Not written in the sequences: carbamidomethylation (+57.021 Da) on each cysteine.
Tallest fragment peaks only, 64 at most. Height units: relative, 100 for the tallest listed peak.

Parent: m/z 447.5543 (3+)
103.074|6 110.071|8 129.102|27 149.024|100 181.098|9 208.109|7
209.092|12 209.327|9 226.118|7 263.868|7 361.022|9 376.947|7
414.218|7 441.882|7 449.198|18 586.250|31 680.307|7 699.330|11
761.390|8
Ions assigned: immonium H at 110.07; b2-H2O at 208.11; b2-NH3 at 209.09; b2 at 226.12; y6++ at 414.22; precursor-NH3+++ at 441.88; y4 at 586.25; y5 at 699.33
Peptide: QPSSNKLHNCR (confidence 99%)
Modified residues: only the fixed ones | Formula: C53H89N21O18S | Monoisotopic mass: 1339.6415 Da | Backbone bonds with an ion: 4 of 10 | Organism: Homo sapiens | Neutral mass: 1339.641 Da

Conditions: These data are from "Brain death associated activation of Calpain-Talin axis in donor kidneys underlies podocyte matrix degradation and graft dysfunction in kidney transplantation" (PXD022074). Sample source (organism): Homo sapiens. Recorded for this sample: run type: fraction series; material: kidney cortex biopsy, pooled; fraction: gel slice 16. Proteins were digested with trypsin. The experiment used Q Exactive HF as its mass spectrometer.